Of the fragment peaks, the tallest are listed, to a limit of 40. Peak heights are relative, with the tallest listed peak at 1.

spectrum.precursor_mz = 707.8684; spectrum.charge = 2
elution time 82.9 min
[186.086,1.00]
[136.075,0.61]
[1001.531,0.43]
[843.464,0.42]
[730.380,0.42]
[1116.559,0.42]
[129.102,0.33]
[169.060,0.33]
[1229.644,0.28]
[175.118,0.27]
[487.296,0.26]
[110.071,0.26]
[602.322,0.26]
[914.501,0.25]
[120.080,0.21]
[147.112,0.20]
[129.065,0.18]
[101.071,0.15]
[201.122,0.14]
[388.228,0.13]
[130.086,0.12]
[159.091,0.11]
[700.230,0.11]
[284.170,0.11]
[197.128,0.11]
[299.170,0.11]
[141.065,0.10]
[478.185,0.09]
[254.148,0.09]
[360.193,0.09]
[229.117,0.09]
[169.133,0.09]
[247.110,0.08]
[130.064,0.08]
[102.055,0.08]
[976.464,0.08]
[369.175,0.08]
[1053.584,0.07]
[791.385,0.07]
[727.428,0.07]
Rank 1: GQLDSALQDVNVR
Confidence in the match: 99%
PTMs: none
Elemental formula: C58H99N19O22
Theoretical neutral mass: 1413.7212 Da
Intensity explained: 59%
Bonds covered: 10 of 12
Protein's organism: Sparus aurata
Order not fixed by the main ion series: G1-Q2, N11-V12
What each peak is: y1 = 175.118, y3 = 388.228, y4 = 487.296, y5 = 602.322, y6 = 730.380, y7 = 843.464, y8 = 914.501, y9 = 1001.531, y10 = 1116.559, y11 = 1229.644, b2 = 186.086, b3 = 299.170, b2-NH3 = 169.060, int(LD-CO) = 201.122, int(LD) = 229.117, imm. Q = 101.071

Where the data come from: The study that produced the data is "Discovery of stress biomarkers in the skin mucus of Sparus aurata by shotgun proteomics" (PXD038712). This sample is of Sparus aurata origin. Protease: trypsin. The instrument in this experiment was Q Exactive.